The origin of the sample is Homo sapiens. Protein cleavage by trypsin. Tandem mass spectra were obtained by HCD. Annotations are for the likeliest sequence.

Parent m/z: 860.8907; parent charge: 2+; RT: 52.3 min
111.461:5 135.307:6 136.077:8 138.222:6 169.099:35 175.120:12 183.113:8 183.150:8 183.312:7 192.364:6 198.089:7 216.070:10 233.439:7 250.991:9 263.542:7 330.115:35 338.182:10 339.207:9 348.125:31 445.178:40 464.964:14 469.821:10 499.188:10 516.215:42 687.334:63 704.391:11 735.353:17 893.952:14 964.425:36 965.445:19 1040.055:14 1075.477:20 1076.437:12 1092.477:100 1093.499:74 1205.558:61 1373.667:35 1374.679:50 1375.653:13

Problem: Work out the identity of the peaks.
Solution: y1 +R 175.120, y2 +Y 338.182, y5 +FSY 735.353, y7 +ND 964.425, y8 +Q 1092.477, y9 +I 1205.558, y11 +PA 1373.667, y11^2+ 687.334, b3 +MTN[Deamidated] 348.125, b4 +P 445.178, b5 +A 516.215, b3-H2O 330.115, b5-NH3 499.188, internal PA 169.099, imm(Y) 136.077, y11 M+1 1374.679

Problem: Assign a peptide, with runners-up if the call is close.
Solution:
1) MTN[Deamidated]PAIQNDFSYYR [0.99]

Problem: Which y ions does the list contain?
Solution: y1, y2, y5, y7, y8, y9 and y11.

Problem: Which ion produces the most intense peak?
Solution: The signal at m/z 1092.477 is annotated y8: the last 8 residues (QNDFSYYR), charge 1+.

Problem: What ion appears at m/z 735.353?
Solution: The annotation at m/z 735.353 is y5, which stands for the last 5 residues (FSYYR), charge 1+.

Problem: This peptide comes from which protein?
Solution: CYFIP-related Rac1 interactor B (CYRIB, Q9NUQ9), residues 147 to 160.